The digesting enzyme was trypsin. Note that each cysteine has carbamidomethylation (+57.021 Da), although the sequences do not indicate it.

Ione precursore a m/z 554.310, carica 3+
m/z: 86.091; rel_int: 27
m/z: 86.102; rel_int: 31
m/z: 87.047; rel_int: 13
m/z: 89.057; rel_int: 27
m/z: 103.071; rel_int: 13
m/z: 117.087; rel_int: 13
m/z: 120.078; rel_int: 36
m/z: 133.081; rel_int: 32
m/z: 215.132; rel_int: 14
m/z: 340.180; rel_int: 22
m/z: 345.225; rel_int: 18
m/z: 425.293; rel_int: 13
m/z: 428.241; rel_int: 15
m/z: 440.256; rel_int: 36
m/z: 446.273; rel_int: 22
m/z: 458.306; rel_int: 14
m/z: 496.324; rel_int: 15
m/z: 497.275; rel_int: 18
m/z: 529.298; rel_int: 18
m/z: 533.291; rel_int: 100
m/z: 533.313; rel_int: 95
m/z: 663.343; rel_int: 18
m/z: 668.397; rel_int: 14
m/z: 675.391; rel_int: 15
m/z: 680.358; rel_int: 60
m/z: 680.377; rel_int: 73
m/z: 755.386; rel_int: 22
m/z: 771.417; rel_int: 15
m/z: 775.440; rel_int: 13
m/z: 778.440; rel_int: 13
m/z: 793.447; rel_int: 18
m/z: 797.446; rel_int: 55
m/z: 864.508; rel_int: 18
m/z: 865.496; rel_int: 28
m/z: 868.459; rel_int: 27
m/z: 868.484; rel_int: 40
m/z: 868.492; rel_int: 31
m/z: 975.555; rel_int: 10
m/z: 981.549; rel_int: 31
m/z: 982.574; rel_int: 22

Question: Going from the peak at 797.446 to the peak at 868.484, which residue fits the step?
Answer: Here the gap is 71.038, a match for alanine (A) with its residue mass of 71.037.

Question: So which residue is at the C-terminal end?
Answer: Arginine, written R.

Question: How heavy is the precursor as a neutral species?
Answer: Subtract 1.00728 from the m/z and multiply the result by 3: 1659.908 Da.

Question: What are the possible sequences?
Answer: DTKLPLEALFSTLGR (99%)

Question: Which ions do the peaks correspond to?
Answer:
| m/z | ion |
|---|---|
| 345.23 | y3 +LGR |
| 446.27 | y4 +T |
| 533.31 | y5 +S |
| 680.38 | y6 +F |
| 793.45 | y7 +L |
| 864.51 | y8 +A |
| 497.28 | y9 2+ +E |
| 668.40 | b6 |
| 797.45 | b7 +E |
| 868.48 | b8 +A |
| 981.55 | b9 +L |
| 215.13 | y4-NH3 2+ |
| 663.34 | y6-NH3 |
| 775.44 | y7-H2O |
| 975.56 | y9-H2O |
| 440.26 | b4-H2O |
| 120.08 | immonium F |

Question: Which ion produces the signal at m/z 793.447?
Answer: The ion y7 accounts for m/z 793.447: the last 7 residues (LFSTLGR), charge 1+.

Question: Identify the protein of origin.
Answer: Nickel-dependent hydrogenase large subunit (EGM89_00825, A0AB74KMF6, Helicobacter pylori), residues 416 to 430; the same sequence is also encoded elsewhere (other genes: 32).